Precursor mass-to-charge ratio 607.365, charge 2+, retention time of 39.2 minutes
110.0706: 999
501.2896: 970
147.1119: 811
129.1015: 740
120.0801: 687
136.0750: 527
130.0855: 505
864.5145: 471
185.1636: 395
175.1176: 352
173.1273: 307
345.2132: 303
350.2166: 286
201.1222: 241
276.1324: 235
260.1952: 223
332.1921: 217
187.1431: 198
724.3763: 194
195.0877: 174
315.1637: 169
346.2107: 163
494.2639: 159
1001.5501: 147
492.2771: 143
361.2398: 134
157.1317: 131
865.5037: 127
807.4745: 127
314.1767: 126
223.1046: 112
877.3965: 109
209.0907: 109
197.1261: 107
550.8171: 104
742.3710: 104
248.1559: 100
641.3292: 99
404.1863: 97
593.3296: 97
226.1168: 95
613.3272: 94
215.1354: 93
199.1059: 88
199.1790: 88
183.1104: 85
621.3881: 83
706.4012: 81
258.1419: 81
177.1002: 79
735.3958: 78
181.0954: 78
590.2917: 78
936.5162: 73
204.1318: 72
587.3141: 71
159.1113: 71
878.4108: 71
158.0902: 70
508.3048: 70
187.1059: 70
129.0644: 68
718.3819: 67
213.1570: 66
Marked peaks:
147.1119: y1 +K
260.1952: y2 +I
361.2398: y3 +T
508.3048: y4 +F
621.3881: y5 +L
807.4745: y7 +SV
864.5145: y8 +G
1001.5501: y9 +H
501.2896: y9++
550.8171: y10++ +V
213.1570: b2 +LV
350.2166: b3 +H
494.2639: b5 +GS
593.3296: b6 +V
129.1015: y1-H2O
130.0855: y1-NH3
492.2771: y9-H2O++
936.5162: b9-H2O
185.1636: a2
159.1113: internal SV-CO
187.1059: internal SV
187.1431: internal TI-CO
197.1261: internal TI-H2O
215.1354: internal TI
110.0706: immonium H
120.0801: immonium F
Best candidate: LVHGSVLFTIK
Match confidence: secure, 99%
Modifications: none
Calculated monoisotopic mass: 1212.7230 Da
Bonds covered: 10 of 10
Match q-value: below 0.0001
Neutral mass: 1212.715 Da
Residues the ladder does not order: none

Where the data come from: Digestion was done with trypsin. The mass spectrometer used was Orbitrap Exploris 480, with HCD as the fragmentation method.